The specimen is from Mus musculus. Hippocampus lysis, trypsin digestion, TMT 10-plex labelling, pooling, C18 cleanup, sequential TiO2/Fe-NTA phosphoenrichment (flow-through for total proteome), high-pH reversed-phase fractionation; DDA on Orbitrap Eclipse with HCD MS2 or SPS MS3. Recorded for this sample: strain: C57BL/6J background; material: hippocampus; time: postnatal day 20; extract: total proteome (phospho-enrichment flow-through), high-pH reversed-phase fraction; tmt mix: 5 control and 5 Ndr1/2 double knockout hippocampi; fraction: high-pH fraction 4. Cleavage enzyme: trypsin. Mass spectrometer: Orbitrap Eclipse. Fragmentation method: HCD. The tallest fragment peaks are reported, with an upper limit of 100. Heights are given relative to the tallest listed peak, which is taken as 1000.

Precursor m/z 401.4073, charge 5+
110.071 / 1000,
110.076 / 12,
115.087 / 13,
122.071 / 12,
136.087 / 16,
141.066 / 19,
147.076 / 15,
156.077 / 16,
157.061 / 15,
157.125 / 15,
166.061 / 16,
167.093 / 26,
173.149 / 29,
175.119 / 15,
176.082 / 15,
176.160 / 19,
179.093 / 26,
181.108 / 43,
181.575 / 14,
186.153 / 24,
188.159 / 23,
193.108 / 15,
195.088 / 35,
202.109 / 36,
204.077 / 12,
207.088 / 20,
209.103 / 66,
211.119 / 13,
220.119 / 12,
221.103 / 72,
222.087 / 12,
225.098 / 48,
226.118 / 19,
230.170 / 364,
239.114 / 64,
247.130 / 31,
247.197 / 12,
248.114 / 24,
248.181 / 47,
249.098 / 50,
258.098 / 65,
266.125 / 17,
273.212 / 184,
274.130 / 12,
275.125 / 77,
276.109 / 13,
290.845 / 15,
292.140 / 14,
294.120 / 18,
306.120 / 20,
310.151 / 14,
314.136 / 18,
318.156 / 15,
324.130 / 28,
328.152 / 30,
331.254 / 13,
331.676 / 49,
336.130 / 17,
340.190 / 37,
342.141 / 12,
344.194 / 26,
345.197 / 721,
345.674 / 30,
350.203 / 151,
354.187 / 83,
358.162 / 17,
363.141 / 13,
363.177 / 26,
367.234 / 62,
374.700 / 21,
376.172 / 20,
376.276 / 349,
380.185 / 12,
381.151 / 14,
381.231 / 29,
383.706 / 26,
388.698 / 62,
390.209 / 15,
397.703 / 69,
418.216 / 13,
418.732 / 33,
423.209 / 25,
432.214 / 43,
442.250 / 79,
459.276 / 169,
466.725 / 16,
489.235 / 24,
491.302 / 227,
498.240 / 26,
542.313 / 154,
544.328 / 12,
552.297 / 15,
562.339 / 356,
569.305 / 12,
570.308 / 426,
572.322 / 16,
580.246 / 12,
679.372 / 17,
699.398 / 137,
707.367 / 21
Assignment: [TMT6plex]-DPQHSSNATHHADK[TMT6plex]
Confidence: secure, 99%
Mods: a TMT 6/10/11-plex tag on the N-terminus and a TMT 6/10/11-plex tag on K14
Bond coverage: 11 of 13
Protein: Anion exchange protein (Slc4a4, E9Q8N8)
Protein positions: 1036-1049
Taxon: Mus musculus
Observed mass: 2002.000 Da
Ion assignments: y1 (376.276) | y2 (491.302) | y3 (562.339) | y4 (699.398) | y4(2+) (350.203) | y5(2+) (418.732) | b1 (345.197) | b2 (442.250) | b3 (570.308) | b4 (707.367) | b4(2+) (354.187) | b5(2+) (397.703) | b7(2+) (498.240) | y3-H2O (544.328) | b3-H2O (552.297) | b4-NH3(2+) (345.674) | b5-H2O(2+) (388.698) | b6-H2O(2+) (432.214) | b7-H2O(2+) (489.235) | a3 (542.313) | a4 (679.372) | internal HA-CO (181.108) | internal HS-H2O (207.088) | internal HA (209.103) | internal TH-CO (211.119) | internal TH-H2O (221.103) | internal HS (225.098) | internal PQ (226.118) | internal TH (239.114) | internal HH-CO (247.130) | internal QH (266.125) | internal HH (275.125) | internal ATH-H2O (292.140) | internal ATH (310.151) | internal HAD (324.130) | internal THH-H2O (358.162) | internal PQH (363.177) | internal THH (376.172) | imm(H) (110.071) | tag ion (230.170)